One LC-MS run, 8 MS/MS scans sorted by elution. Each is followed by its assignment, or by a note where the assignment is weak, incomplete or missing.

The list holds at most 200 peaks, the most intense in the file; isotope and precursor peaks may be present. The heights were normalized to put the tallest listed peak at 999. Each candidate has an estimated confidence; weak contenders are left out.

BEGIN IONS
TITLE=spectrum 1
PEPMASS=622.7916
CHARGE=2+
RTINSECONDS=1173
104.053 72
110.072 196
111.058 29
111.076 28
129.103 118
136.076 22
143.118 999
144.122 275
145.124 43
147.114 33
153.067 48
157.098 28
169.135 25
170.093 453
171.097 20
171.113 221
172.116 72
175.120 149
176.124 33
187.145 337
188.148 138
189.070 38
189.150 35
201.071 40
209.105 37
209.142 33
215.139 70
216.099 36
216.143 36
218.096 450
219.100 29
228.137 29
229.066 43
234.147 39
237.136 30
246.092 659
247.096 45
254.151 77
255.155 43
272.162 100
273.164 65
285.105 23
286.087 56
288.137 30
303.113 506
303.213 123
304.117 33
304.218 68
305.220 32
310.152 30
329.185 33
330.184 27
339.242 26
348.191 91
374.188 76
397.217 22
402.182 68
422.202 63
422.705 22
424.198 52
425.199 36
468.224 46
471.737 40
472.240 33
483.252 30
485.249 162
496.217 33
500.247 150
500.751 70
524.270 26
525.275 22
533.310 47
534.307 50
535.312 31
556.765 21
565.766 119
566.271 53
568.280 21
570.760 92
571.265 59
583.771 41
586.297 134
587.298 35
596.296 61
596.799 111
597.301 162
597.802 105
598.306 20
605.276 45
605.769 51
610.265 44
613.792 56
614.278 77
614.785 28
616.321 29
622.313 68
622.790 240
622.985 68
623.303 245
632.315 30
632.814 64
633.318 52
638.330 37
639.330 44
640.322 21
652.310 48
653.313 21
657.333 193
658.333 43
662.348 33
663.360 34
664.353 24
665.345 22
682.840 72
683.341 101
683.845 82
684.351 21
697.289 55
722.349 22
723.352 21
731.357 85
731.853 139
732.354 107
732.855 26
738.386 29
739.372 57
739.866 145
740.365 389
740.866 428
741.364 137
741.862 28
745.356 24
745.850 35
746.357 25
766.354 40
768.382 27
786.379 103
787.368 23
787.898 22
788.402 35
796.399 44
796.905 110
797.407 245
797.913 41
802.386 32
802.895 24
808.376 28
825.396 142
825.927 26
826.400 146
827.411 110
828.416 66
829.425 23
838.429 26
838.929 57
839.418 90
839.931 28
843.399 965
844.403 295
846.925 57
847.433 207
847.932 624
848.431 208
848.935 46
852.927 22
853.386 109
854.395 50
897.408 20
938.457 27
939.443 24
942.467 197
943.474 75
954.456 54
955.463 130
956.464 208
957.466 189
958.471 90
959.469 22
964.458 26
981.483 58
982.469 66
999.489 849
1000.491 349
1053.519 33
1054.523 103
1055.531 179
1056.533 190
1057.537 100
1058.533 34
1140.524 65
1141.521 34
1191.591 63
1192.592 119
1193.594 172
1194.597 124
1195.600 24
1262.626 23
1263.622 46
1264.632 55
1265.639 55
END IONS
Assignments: 147.114 = y(1) +K | 234.147 = y(2) +S | 348.191 = y(3) +N | 485.249 = y(4) +H | 586.297 = y(5) +T | 657.333 = y(6) +A | 786.379 = y(7) +E | 843.399 = y(8) +G | 422.202 = y(8)++ | 942.467 = y(9) +V | 471.737 = y(9)++ | 999.489 = y(10) +G | 500.247 = y(10)++ | 565.766 = y(11)++ +M | 246.092 = b(2) +NM | 303.113 = b(3) +G | 402.182 = b(4) +V | 129.103 = y(1)-H2O | 468.224 = y(4)-NH3 | 568.280 = y(5)-H2O | 639.330 = y(6)-H2O | 981.483 = y(10)-H2O | 982.469 = y(10)-NH3 | 556.765 = y(11)-H2O++ | 229.066 = b(2)-NH3 | 285.105 = b(3)-H2O | 286.087 = b(3)-NH3 | 218.096 = a(2) | 374.188 = a(4) | 614.278 = parent-NH3++ | 622.790 = parent++ | 288.137 = int MGV | 310.152 = int ATH | 424.198 = int ATHN | 104.053 = immonium M | 110.072 = immonium H | 111.076 = immonium H M+1 | 219.100 = a(2) M+1 | 247.096 = b(2) M+1 | 304.117 = b(3) M+1 | 422.705 = y(8)++ M+1 | 472.240 = y(9)++ M+1 | 500.751 = y(10)++ M+1 | 566.271 = y(11)++ M+1 | 587.298 = y(5) M+1 | 614.785 = parent-NH3++ M+1 | 658.333 = y(6) M+1 | 844.403 = y(8) M+1 | 943.474 = y(9) M+1 | 1000.491 = y(10) M+1
Best match: NMGVGEATHNSK 0.99

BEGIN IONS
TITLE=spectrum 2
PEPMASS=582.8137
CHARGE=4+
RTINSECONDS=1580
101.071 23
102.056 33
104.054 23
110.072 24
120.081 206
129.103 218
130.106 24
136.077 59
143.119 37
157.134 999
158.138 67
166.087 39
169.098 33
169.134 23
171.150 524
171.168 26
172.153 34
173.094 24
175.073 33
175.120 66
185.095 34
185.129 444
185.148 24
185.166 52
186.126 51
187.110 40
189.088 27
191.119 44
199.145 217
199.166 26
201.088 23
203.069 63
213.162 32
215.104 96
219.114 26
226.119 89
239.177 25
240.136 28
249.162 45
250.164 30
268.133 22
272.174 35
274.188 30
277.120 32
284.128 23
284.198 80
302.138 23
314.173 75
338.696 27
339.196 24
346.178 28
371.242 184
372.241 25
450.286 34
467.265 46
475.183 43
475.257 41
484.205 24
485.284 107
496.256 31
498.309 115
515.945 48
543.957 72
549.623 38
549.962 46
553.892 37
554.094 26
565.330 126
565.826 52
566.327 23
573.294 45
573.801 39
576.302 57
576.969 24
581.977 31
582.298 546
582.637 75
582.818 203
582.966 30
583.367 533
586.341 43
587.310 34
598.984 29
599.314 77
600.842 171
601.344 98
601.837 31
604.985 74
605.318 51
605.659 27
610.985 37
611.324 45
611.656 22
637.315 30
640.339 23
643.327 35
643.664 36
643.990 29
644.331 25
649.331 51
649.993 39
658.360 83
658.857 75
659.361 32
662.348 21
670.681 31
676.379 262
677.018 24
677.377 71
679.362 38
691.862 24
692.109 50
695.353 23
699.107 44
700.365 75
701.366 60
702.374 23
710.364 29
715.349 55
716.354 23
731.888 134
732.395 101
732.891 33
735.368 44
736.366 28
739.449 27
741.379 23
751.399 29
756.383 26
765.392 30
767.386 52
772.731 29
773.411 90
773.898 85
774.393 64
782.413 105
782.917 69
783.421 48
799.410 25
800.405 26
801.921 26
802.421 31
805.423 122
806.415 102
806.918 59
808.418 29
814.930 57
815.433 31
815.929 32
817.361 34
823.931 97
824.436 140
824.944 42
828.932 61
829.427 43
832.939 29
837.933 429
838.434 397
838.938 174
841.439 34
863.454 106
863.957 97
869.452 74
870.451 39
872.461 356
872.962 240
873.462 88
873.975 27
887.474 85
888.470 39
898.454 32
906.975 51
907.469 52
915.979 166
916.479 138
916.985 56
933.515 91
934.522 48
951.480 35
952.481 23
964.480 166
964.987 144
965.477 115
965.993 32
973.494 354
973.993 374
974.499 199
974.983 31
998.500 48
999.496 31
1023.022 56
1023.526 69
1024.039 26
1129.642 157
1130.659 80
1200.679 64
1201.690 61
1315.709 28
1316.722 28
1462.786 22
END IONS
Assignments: 450.286 = y(3) +RFK | 676.379 = y(5) +PE | 338.696 = y(5)++ | 805.423 = y(6) +E | 933.515 = y(7) +K | 467.265 = y(7)++ | 1129.642 = y(9) +PV | 565.330 = y(9)++ | 1200.679 = y(10) +A | 600.842 = y(10)++ | 1315.709 = y(11) +D | 658.360 = y(11)++ | 1462.786 = y(12) +F | 731.888 = y(12)++ | 773.411 = y(13)++ +T[-18.0106] | 515.945 = y(13)+++ | 823.931 = y(14)++ +T | 549.623 = y(14)+++ | 872.461 = y(15)++ +P | 915.979 = y(16)++ +S | 610.985 = y(16)+++ | 973.494 = y(17)++ +D | 649.331 = y(17)+++ | 1023.022 = y(18)++ +V | 185.129 = b(2) +AI | 284.198 = b(3) +V | 129.103 = y(1)-H2O | 814.930 = y(14)-H2O++ | 863.454 = y(15)-H2O++ | 906.975 = y(16)-H2O++ | 964.480 = y(17)-H2O++ | 157.134 = a(2) | 582.818 = parent++++ | 169.098 = int AP | 171.150 = int VV-CO | 175.073 = int DS-CO | 185.095 = int SP | 185.166 = int IV-CO | 187.110 = int VD-CO | 199.145 = int VV | 203.069 = int DS | 213.162 = int IV | 215.104 = int VD | 284.128 = int DAP | 302.138 = int VDS | 314.173 = int VVD | 102.056 = immonium E | 120.081 = immonium F | 130.106 = y(1)-H2O M+1 | 158.138 = a(2) M+1 | 172.153 = int VV-CO M+1 | 549.962 = y(14)+++ M+1 | 601.344 = y(10)++ M+1 | 611.324 = y(16)+++ M+1 | 611.656 = y(16)+++ M+2 | 658.857 = y(11)++ M+1 | 659.361 = y(11)++ M+2 | 677.377 = y(5) M+1 | 732.395 = y(12)++ M+1 | 732.891 = y(12)++ M+2 | 815.433 = y(14)-H2O++ M+1 | 815.929 = y(14)-H2O++ M+2 | 824.436 = y(14)++ M+1 | 824.944 = y(14)++ M+2 | 863.957 = y(15)-H2O++ M+1 | 872.962 = y(15)++ M+1 | 873.462 = y(15)++ M+2 | 907.469 = y(16)-H2O++ M+1 | 916.479 = y(16)++ M+1 | 916.985 = y(16)++ M+2 | 934.522 = y(7) M+1 | 964.987 = y(17)-H2O++ M+1 | 973.993 = y(17)++ M+1 | 974.499 = y(17)++ M+2 | 1023.526 = y(18)++ M+1 | 1201.690 = y(10) M+1 | 1316.722 = y(11) M+1
Best match: AIVVDSPTT[-18.0106]FDAPVKEPERFK 0.50; or AIVVDSPT[-18.0106]TFDAPVKEPERFK 0.40
The peaks do not settle the modification site.

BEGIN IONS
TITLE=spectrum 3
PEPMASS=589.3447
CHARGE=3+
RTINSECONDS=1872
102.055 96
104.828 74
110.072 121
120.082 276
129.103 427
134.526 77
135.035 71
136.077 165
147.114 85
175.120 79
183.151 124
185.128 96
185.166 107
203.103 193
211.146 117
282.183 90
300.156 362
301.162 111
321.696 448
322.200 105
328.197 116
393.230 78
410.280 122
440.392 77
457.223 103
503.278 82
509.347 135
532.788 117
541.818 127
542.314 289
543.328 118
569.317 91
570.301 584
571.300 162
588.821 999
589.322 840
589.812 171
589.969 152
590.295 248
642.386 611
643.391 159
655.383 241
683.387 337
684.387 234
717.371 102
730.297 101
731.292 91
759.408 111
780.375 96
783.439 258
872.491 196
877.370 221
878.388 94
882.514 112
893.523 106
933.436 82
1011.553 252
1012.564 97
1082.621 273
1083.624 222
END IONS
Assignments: 147.114 = y(1) +K | 503.278 = y(4) +VQE | 759.408 = y(6) +QQ | 872.491 = y(7) +L | 1082.621 = y(9) +PI | 541.818 = y(9)++ | 457.223 = b(4) | 570.301 = b(5) +L | 683.387 = b(6) +I | 893.523 = b(8) +PI | 129.103 = y(1)-H2O | 102.055 = a(1) | 571.300 = b(5) M+1 | 684.387 = b(6) M+1 | 1083.624 = y(9) M+1
Best match: ERGNLIPILQQVQEK picked at isotope +1 0.90

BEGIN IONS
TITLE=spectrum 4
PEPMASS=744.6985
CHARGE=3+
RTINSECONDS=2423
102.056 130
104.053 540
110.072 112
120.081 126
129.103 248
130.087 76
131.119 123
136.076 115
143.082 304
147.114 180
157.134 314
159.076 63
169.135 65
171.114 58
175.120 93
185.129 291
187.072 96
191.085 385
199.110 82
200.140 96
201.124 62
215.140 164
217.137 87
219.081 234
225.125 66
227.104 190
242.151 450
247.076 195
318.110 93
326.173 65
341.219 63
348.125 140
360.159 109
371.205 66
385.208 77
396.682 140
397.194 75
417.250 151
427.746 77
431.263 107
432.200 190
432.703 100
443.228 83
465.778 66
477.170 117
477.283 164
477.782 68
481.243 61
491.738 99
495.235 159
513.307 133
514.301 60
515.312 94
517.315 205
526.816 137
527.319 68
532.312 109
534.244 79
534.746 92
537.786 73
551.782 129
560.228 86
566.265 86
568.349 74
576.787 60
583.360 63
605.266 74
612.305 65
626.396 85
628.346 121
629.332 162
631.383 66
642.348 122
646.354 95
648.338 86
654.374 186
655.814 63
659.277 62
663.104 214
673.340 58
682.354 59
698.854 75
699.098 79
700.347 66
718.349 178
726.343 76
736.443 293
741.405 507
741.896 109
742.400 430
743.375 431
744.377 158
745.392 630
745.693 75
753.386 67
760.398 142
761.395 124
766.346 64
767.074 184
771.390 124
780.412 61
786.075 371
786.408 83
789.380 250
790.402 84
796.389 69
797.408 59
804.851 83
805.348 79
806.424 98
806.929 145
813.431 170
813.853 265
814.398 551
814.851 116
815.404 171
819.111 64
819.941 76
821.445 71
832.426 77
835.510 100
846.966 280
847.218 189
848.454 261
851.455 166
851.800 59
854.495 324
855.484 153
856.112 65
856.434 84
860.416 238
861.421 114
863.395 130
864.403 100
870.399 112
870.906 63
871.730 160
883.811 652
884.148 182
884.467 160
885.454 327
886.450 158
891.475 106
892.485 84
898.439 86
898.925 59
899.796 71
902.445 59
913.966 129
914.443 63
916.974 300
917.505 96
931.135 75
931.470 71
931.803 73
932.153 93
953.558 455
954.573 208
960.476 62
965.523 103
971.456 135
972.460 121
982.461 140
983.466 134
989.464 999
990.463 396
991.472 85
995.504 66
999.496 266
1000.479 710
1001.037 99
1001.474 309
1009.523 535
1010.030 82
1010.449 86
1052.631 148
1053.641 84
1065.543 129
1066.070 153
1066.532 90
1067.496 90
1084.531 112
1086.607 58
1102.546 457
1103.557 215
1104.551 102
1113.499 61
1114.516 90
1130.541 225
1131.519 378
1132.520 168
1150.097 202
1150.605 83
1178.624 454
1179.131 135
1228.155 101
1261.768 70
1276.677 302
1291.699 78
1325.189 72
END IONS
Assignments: none made
Best match: no peptide assigned

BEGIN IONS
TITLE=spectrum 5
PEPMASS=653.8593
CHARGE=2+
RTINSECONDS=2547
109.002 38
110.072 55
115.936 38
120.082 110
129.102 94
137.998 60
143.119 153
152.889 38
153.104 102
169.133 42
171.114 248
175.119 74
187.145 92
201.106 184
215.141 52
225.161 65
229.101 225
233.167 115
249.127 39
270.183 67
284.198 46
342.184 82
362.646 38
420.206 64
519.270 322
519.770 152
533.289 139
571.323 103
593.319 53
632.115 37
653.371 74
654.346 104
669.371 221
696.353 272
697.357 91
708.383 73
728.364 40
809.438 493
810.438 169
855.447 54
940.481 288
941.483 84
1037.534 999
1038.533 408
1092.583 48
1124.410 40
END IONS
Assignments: 175.119 = y(1) +R | 420.206 = y(3) +NM | 533.289 = y(4) +L | 696.353 = y(5) +Y | 809.438 = y(6) +L | 940.481 = y(7) +M | 1037.534 = y(8) +P | 519.270 = y(8)++ | 171.114 = b(2) +GL | 270.183 = b(3) +V | 153.104 = b(2)-H2O | 143.119 = a(2) | 201.106 = int PM-CO | 229.101 = int PM | 342.184 = int PML | 519.770 = y(8)++ M+1 | 697.357 = y(5) M+1 | 810.438 = y(6) M+1 | 941.483 = y(7) M+1 | 1038.533 = y(8) M+1
Best match: GLVPMLYLNMR 0.99

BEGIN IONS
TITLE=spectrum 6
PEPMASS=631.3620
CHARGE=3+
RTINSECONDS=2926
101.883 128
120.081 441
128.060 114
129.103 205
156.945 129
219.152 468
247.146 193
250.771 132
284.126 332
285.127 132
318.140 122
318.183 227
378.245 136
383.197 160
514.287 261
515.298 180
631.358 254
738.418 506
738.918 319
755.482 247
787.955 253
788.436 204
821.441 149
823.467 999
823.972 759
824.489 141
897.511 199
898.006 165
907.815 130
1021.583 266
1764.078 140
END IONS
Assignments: 755.482 = y(7) | 378.245 = y(7)++ | 738.418 = y(14)++ | 787.955 = y(15)++ +V | 823.467 = y(16)++ +A | 247.146 = b(2) +VF | 318.183 = b(3) +A | 219.152 = a(2) | 120.081 = immonium F | 738.918 = y(14)++ M+1 | 823.972 = y(16)++ M+1
Best match: VFAVSVLAQEAPLSLIGR with a sodium ion in place of a proton (+21.982 Da); the site is not settled 0.40

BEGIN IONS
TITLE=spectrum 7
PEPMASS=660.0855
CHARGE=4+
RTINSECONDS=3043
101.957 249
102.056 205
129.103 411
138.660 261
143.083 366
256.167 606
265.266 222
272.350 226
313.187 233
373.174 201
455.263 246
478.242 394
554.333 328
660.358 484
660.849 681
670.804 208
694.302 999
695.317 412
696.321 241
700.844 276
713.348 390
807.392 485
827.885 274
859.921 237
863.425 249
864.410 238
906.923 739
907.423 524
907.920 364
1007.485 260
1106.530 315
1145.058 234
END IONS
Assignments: 478.242 = y(4) | 694.302 = y(6) +SE | 807.392 = y(7) +I | 713.348 = y(13)++ | 827.885 = y(15)++ +ND | 906.923 = y(17)++ +SA | 143.083 = b(2) +AA | 256.167 = b(3) +I | 455.263 = b(5) +AQ | 554.333 = b(6) +V | 129.103 = y(1)-H2O | 313.187 = int IAQ | 102.056 = immonium E | 907.423 = y(17)++ M+1 | 907.920 = y(17)++ M+2
Best match: AAIAQVASISANDPSIGELISEAMEK with a sodium ion in place of a proton (+21.982 Da) (unlocalised) 0.40

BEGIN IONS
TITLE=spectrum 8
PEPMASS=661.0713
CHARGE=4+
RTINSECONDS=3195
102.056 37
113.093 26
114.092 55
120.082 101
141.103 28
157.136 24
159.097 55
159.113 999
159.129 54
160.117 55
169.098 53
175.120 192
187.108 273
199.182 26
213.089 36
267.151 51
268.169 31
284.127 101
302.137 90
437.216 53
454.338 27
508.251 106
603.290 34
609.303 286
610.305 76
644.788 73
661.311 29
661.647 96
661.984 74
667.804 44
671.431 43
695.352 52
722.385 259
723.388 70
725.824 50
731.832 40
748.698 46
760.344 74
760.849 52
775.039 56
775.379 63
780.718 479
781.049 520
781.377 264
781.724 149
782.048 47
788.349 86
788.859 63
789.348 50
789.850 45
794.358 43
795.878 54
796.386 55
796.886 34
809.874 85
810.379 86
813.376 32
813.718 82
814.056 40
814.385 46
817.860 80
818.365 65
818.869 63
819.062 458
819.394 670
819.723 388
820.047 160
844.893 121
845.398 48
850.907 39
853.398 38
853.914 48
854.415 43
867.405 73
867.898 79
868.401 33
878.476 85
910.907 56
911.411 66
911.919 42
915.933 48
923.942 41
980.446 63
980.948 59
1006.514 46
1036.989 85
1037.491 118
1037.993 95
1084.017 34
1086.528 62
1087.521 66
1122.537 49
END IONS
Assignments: 175.120 = y(1) +R | 437.216 = y(3) +FD | 508.251 = y(4) +A | 609.303 = y(5) +T | 722.385 = y(6) +I | 878.476 = y(8) +GV | 915.933 = y(16)++ | 980.446 = y(17)++ +E | 1036.989 = y(18)++ +L | 1086.528 = y(19)++ +V | 187.108 = b(2) +SV | 302.137 = b(3) +D | 169.098 = b(2)-H2O | 284.127 = b(3)-H2O | 159.113 = a(2) | 213.089 = int DP | 102.056 = immonium E | 120.082 = immonium F | 160.117 = a(2) M+1 | 610.305 = y(5) M+1 | 723.388 = y(6) M+1 | 980.948 = y(17)++ M+1 | 1037.491 = y(18)++ M+1 | 1037.993 = y(18)++ M+2
Best match: SVDPAVLEMIDVAQEQGVITAFDR with a calcium ion in place of two protons (+37.947 Da); the site is not settled 0.90

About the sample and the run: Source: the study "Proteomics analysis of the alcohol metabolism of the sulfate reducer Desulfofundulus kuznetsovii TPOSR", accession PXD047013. Species sampled: Desulfofundulus sp. TPOSR. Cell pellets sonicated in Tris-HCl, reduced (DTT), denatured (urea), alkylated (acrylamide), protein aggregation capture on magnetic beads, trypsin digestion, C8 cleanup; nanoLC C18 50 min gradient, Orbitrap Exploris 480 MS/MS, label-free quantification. Sample details: strain: TPOSR (DSM 110707); genome: GCF_011393055.1; material: cells; treatment: lactate (20 mM) as electron donor; time: mid-exponential phase. Peptides were generated by digestion with trypsin. The measurements used Orbitrap Exploris 480 as the mass spectrometer and HCD for fragmentation.